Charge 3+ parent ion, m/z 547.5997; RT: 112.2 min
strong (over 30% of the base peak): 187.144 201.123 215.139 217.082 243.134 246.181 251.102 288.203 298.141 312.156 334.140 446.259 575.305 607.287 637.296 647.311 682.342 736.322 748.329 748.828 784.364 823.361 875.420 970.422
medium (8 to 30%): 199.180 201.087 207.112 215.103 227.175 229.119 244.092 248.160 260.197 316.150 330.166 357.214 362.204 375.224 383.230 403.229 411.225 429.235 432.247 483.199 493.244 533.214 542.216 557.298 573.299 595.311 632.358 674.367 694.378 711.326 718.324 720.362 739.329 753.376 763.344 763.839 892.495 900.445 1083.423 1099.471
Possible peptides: {"VDTILEFSQ[Deamidated]NMNTK": "very high"}
Modifications: deamidation on Q9
Calculated monoisotopic mass: 1639.7763 Da
Precursor mass error: +0.6 ppm
Backbone bonds with an ion: 11 of 13
Protein: Exportin-1 (XPO1, O14980)
Protein's organism: Homo sapiens
Neutral mass: 1639.777 Da
Order not shown by the fragments: V1-D2, T13-K14
Explained peaks:
ion	m/z
b2	215.103
y2	248.160
b3-H2O	298.141
internal-DTI-H2O	312.156
b3	316.150
internal-DTI	330.166
y3	362.204
b4-H2O	411.225
b4	429.235
y4	493.244
y5	607.287
y6-H2O	718.324
y6	736.322
y7	823.361
y8	970.422
y9	1099.471

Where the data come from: Source organism: Homo sapiens. Proteins were cut into peptides with trypsin. The data were collected using HCD fragmentation.